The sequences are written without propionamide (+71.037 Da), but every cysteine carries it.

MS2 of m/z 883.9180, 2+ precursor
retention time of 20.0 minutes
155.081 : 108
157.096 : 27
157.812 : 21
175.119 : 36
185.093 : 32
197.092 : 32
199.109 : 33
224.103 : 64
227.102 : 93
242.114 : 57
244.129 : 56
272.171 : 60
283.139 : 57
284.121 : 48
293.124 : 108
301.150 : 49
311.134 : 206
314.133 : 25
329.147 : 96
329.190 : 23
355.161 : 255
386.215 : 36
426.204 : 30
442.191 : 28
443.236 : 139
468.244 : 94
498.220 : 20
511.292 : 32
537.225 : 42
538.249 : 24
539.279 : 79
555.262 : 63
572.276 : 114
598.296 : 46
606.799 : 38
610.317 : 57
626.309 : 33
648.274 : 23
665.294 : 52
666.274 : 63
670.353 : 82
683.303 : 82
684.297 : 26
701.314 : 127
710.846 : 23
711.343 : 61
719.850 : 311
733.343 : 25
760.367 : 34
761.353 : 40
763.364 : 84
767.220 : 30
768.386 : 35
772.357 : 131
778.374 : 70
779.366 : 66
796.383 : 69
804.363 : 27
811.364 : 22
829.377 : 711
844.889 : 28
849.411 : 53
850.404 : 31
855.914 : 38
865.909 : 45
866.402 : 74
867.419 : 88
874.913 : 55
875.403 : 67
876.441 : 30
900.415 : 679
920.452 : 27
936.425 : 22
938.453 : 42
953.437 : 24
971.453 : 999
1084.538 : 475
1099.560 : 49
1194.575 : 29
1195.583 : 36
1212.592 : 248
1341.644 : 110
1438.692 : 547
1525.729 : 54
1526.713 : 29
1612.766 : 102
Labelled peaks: 175.119 (y1 +R) | 272.171 (y2 +P) | 329.190 (y3 +G) | 386.215 (y4 +G) | 443.236 (y5 +G) | 572.276 (y6 +E) | 701.314 (y7 +E) | 772.357 (y8 +A) | 829.377 (y9 +G) | 900.415 (y10 +A) | 971.453 (y11 +A) | 1084.538 (y12 +L) | 1212.592 (y13 +Q) | 606.799 (y13++) | 1341.644 (y14 +E) | 1438.692 (y15 +P) | 719.850 (y15++) | 1525.729 (y16 +S) | 763.364 (y16++) | 1612.766 (y17 +S) | 155.081 (b2 +GP) | 242.114 (b3 +S) | 329.147 (b4 +S) | 426.204 (b5 +P) | 683.303 (b7 +EQ) | 796.383 (b8 +L) | 867.419 (b9 +A) | 938.453 (b10 +A) | 684.297 (y7-NH3) | 811.364 (y9-H2O) | 442.191 (y10-NH3++) | 953.437 (y11-H2O) | 1194.575 (y13-H2O) | 1195.583 (y13-NH3) | 598.296 (y13-NH3++) | 710.846 (y15-H2O++) | 711.343 (y15-NH3++) | 224.103 (b3-H2O) | 311.134 (b4-H2O) | 537.225 (b6-H2O) | 665.294 (b7-H2O) | 666.274 (b7-NH3) | 778.374 (b8-H2O) | 779.366 (b8-NH3) | 849.411 (b9-H2O) | 850.404 (b9-NH3) | 920.452 (b10-H2O) | 301.150 (a4) | 768.386 (a8) | 874.913 (precursor-H2O++) | 875.403 (precursor-NH3++) | 157.096 (int. PS-CO) | 185.093 (int. PS) | 199.109 (int. PE-CO) | 227.102 (int. PE) | 314.133 (int. SPE) | 355.161 (int. PEQ) | 468.244 (int. PEQL) | 498.220 (int. PSSPE) | 539.279 (int. PEQLA) | 610.317 (int. PEQLAA)
Top hit: GPSSPEQLAAGAEEGGGPR (0.99)
Mods: none; Formula: C72H115N23O29; Theoretical neutral mass: 1765.8231 Da; Matched intensity: 88%; Bond coverage: 17 of 18; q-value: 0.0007; Source protein: Transcriptional regulator protein Pur-beta (Purb, O35295); Taxon: Mus musculus; Order taken from the database: G1-P2

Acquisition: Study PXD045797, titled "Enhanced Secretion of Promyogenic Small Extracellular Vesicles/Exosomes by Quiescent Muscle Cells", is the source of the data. Material from Mus musculus was analysed. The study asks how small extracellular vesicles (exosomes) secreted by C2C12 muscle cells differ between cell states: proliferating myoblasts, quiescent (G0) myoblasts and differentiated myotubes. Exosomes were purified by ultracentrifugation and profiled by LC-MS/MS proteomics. Sample details: strain: C2C12A2 myoblast subclone; material: small extracellular vesicles (exosomes) from culture supernatant; extract: ultracentrifugation exosome pellet, SDS-PAGE in-gel trypsin digest. The enzyme used for digestion was trypsin. The instrument was Orbitrap Exploris 240, and the fragmentation method was HCD.